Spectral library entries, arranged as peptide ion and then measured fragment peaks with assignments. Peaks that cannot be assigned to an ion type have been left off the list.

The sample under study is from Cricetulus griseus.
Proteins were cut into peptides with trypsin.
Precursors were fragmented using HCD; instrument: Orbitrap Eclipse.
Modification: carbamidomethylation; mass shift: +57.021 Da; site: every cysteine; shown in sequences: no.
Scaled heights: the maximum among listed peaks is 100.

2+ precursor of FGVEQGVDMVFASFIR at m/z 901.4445
<peaks>
229.12  23 internal-VE
288.21  22 y2
304.17  23 b3
306.14  23 internal-FAS
593.34  26 y5
740.42  32 y6
839.49  29 y7
970.50  38 y8
1085.54  99 y9
1241.64  100 y11
1369.69  30 y12
</peaks>
Probability: 0.99

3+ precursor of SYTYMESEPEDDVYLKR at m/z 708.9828
<peaks>
175.12  13 y1
223.11  100 a2
237.12  24 internal-YT-28
251.10  26 b2
261.09  14 internal-ME
265.12  16 internal-YT
334.14  16 b3-18
352.15  12 b3
567.79  52 y9^2
623.31  9 y10-18^2
675.83  12 y11^2
731.35  11 y12-18^2
740.35  18 y12^2
793.46  13 y6
805.87  19 y13^2
887.40  8 y14^2
887.90  10 y14^2 M+1
908.48  13 y7
937.92  11 y15^2
938.42  14 y15^2 M+1
1134.58  77 y9
1350.65  15 y11
1479.69  8 y12
</peaks>
Probability: 0.99